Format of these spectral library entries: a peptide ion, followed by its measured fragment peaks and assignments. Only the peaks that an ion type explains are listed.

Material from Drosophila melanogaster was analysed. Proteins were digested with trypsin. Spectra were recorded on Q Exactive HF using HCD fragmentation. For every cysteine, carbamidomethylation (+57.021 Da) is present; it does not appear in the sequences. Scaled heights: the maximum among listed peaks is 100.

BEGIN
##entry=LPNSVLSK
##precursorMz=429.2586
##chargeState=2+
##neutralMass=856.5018
ProductMz|relative abundance (%)|annotation
70.066|80|imm. P
72.082|37|imm. V
84.082|18|imm. K-NH3
86.097|100|imm. L/I
129.103|24|y1-H2O
130.087|11|y1-NH3
147.113|22|y1
183.150|8|a2
211.145|4|b2
234.146|10|y2
299.136|4|internal-PNS
347.230|9|y3
363.712|7|y7-H2O++
364.205|8|y7-NH3++
372.716|60|y7++
533.333|4|y5
647.375|11|y6
END
Confidence: firm

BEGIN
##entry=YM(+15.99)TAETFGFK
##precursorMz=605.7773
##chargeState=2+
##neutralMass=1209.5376
ProductMz|relative abundance (%)|annotation
84.081|46|imm. K-NH3
102.055|7|imm. E
120.081|25|imm. F
129.103|86|y1-H2O
130.087|30|y1-NH3
136.076|100|imm. Y
147.113|71|y1
247.108|7|b2-CH4SO
311.106|9|b2
351.202|8|y3
599.315|9|y5
728.367|6|y6
900.451|40|y8
END
Confidence: firm